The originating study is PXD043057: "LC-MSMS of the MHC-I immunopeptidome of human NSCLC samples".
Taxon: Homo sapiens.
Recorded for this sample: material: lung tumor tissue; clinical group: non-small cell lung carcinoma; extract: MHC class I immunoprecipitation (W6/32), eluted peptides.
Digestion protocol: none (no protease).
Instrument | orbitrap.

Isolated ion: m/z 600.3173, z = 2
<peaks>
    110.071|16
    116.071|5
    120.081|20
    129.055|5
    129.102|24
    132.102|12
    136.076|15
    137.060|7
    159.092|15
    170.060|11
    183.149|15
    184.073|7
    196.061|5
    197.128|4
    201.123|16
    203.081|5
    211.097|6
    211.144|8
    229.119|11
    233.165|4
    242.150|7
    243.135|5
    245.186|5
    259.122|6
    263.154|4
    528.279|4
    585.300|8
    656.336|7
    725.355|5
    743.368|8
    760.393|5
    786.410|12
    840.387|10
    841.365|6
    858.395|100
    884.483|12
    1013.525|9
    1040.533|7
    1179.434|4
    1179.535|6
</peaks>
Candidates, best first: {"RELEGASDPLL": 0.99}
Theoretical neutral mass: 1198.6194 Da
Cleavages seen: 7 of 10
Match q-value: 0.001
Protein's organism: Homo sapiens
Precursor neutral mass: 1198.620 Da
Ions assigned: 132.10 y1, 245.19 y2, 528.28 b4, 585.30 b5, 656.34 b6, 725.36 b7-H2O, 743.37 b7, 840.39 b8-H2O, 841.37 b8-NH3, 858.40 b8